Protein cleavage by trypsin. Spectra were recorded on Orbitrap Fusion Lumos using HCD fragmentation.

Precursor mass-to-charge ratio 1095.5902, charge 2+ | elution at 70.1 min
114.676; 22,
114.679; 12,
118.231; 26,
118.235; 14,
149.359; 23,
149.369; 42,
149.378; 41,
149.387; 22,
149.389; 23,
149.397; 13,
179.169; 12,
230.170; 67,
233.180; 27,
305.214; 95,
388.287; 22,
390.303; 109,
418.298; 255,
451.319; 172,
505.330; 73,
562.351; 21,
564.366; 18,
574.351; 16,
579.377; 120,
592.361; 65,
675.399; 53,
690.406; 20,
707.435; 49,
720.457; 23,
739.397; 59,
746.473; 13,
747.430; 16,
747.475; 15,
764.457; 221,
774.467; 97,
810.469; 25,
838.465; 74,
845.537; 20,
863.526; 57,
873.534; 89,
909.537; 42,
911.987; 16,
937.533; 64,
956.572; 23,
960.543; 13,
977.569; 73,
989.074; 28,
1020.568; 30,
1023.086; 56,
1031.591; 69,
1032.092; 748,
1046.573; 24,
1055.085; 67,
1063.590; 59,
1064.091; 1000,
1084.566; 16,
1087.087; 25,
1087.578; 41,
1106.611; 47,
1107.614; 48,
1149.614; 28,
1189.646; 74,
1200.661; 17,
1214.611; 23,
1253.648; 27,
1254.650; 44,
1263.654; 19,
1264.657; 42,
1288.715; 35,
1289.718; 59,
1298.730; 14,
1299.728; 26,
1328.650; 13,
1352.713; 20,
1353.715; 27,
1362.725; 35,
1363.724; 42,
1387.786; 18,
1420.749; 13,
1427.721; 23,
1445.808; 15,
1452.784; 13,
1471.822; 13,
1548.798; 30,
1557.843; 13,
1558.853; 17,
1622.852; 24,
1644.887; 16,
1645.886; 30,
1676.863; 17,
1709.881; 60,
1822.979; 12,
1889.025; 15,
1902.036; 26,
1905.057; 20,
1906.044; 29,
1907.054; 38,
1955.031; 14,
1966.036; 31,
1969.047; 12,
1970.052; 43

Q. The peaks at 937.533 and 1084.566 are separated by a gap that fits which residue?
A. The two peaks differ by 147.033; this matches methionine (M) with oxidation, residue mass 147.035.

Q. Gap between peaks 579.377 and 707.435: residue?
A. The interval measures 128.058 and matches glutamine (Q), residue mass 128.059.

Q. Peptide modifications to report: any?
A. Yes. Present: a TMTpro tag on the N-terminus, oxidation on M4, oxidation on M7 and a TMTpro tag on K14.

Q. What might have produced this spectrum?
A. [TMTpro]-ISSM[Oxidation]VVM[Oxidation]ENVGQQK[TMTpro] - 99%

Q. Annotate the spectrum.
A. 451.319: y1 | 579.377: y2 | 707.435: y3 | 764.457: y4 | 863.526: y5 | 977.569: y6 | 1106.611: y7 | 1253.648: y8 | 1352.713: y9 | 418.298: b1 | 505.330: b2 | 592.361: b3 | 739.397: b4 | 838.465: b5 | 937.533: b6 | 1084.566: b7 | 562.351: y2-NH3 | 690.406: y3-NH3 | 747.430: y4-NH3 | 960.543: y6-NH3 | 1189.646: y8-CH4SO | 1288.715: y9-CH4SO | 1387.786: y10-CH4SO | 574.351: b3-H2O | 675.399: b4-CH4SO | 774.467: b5-CH4SO | 873.534: b6-CH4SO | 1020.568: b7-CH4SO | 1149.614: b8-CH4SO | 1263.654: b9-CH4SO | 1362.725: b10-CH4SO | 390.303: a1 | 564.366: a3 | 810.469: a5 | 909.537: a6 | 1063.590: p-CH4SO(2+) | 305.214: cleaved tag | 1107.614: y7 iso1 | 1353.715: y9 iso1 | 1363.724: b10-CH4SO iso1